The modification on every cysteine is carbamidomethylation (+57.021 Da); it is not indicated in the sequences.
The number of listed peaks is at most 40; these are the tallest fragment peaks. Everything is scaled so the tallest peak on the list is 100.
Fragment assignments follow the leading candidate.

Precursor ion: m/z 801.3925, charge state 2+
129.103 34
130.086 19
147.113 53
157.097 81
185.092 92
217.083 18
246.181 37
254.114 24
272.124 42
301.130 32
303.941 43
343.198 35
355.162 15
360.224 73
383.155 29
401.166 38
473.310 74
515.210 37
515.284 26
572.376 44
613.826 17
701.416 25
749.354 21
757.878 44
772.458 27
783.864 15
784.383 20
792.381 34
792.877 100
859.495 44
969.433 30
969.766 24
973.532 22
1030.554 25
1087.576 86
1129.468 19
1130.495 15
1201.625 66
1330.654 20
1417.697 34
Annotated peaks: 129.103 (y1-18), 130.086 (y1-17), 147.113 (y1), 157.097 (a2), 185.092 (b2), 217.083 (SE internal), 246.181 (y2), 254.114 (b3-18), 272.124 (b3), 343.198 (y3-17), 360.224 (y3), 383.155 (b4-18), 401.166 (b4), 473.310 (y4), 515.210 (b5), 572.376 (y5), 701.416 (y6), 757.878 (y15^2), 772.458 (y7), 792.381 (parent-18^2), 792.877 (parent-17^2), 859.495 (y8), 973.532 (y9), 1030.554 (y10), 1087.576 (y11), 1129.468 (b12), 1201.625 (y12), 1330.654 (y13), 1417.697 (y14)
Interpretation: SPSENGGNSAEVLNVK
Probability: 99%
PTMs: none | Formula: C65H108N20O27 | Theoretical neutral mass: 1600.7693 Da | Precursor mass error: +0.7 ppm | Explained intensity: 83% | From protein: Myosin light chain kinase, smooth muscle (Mylk, Q6PDN3) | Location: 978-993 | Taxon: Mus musculus | Neutral mass: 1600.770 Da

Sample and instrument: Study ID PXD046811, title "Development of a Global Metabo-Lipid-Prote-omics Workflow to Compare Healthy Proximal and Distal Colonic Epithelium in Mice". Source species: Mus musculus. The sample: genotype: wild type; health: healthy. Proteins were proteolysed with trypsin. Fragmentation: HCD; instrument: Q Exactive HF-X.